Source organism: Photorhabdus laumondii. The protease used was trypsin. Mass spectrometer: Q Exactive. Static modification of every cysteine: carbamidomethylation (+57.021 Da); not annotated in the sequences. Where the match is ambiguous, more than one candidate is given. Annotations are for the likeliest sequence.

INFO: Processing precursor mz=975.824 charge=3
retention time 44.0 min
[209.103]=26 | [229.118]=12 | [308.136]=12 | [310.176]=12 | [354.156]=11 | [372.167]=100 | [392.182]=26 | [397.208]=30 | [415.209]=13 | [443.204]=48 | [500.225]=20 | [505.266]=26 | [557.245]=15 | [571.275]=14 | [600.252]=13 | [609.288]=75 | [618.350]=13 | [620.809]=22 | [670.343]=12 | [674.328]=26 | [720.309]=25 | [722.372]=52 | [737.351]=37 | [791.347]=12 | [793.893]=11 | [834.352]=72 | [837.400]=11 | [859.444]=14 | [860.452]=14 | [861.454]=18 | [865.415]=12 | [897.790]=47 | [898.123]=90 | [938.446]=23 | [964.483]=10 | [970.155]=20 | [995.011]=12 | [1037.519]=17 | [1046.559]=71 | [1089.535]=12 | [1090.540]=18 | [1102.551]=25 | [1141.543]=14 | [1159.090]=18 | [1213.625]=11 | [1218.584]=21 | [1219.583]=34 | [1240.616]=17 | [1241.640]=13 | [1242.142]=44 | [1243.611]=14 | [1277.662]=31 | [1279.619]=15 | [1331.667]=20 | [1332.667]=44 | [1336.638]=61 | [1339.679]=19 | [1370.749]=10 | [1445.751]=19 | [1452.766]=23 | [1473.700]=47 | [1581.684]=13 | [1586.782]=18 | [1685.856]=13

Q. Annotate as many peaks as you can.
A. 209.10 internal AH, 229.12 internal DL, 310.18 y2, 354.16 b3-H2O, 372.17 b3, 397.21 y3, 415.21 a4, 443.20 b4, 500.23 b5, 557.25 b6, 571.28 b11++, 609.29 y5, 620.81 b12++, 670.34 b13++, 720.31 b7, 722.37 y6, 737.35 y13++, 793.89 y14++, 834.35 b8, 837.40 y7, 897.79 y25+++, 898.12 y25+++ M+1, 938.45 y8, 970.16 precursor-NH3+++, 1037.52 y9, 1046.56 y19++, 1102.55 b21++, 1141.54 b11, 1159.09 b22++, 1213.63 y22++, 1240.62 b12, 1241.64 b12 M+1, 1242.14 y23++, 1277.66 y24++, 1279.62 y11, 1336.64 y12, 1339.68 b13, 1452.77 b14, 1473.70 y13, 1586.78 y14, 1685.86 y15

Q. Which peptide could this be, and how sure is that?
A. YAHAGGYNPPIVVIHGNQVTDLPDSYK
Assignment confidence: 99%